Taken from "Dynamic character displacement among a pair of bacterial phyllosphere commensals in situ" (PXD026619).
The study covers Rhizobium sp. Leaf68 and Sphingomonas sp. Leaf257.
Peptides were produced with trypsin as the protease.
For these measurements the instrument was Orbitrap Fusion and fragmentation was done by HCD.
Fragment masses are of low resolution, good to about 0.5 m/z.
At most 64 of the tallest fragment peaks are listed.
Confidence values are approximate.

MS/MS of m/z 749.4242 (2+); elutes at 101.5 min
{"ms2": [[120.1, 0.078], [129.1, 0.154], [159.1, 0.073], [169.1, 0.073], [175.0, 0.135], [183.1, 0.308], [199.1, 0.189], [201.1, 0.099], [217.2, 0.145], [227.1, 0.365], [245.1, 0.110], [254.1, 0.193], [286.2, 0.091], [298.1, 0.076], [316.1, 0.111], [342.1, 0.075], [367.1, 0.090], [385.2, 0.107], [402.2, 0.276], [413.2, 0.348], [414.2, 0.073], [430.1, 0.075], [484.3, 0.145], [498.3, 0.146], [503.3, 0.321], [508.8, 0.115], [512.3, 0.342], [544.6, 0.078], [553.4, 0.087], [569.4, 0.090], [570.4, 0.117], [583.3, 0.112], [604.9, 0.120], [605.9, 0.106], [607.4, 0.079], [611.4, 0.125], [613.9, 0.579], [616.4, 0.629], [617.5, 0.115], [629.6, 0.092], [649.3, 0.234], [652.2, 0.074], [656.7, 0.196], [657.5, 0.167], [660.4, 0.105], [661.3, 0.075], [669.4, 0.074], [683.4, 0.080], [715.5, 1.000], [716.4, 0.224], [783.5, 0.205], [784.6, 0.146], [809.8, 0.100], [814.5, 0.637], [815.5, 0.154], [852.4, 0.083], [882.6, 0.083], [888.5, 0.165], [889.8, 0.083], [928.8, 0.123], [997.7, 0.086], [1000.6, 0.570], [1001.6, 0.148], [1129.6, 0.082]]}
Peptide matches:
* LSAPEWVVLTGGLR - high
PTMs: none | Error: -0.8 ppm | Cleavages seen: 10 of 13 | Protein: Catalase-peroxidase (katG, A0A7Y7UQA1) | Location: 634-647 | Order not fixed by the main ion series: L1-S2, G11-L13
Assigned peaks: 715.5 y7, 814.5 y8, 616.4 y6, 613.9 y11 2+, 1000.6 y9, 503.3 y5, 183.1 b2-H2O, 402.2 y4, 649.3 y12 2+, 716.4 y7 isotope, 783.5 b7, 254.1 b3-H2O, 815.5 y8 isotope, 1001.6 y9 isotope, 498.3 b5, 175.0 y1, 617.5 y6 isotope, 385.2 y4-NH3, 201.1 b2, 882.6 b8, 1129.6 y10, 159.1 immonium W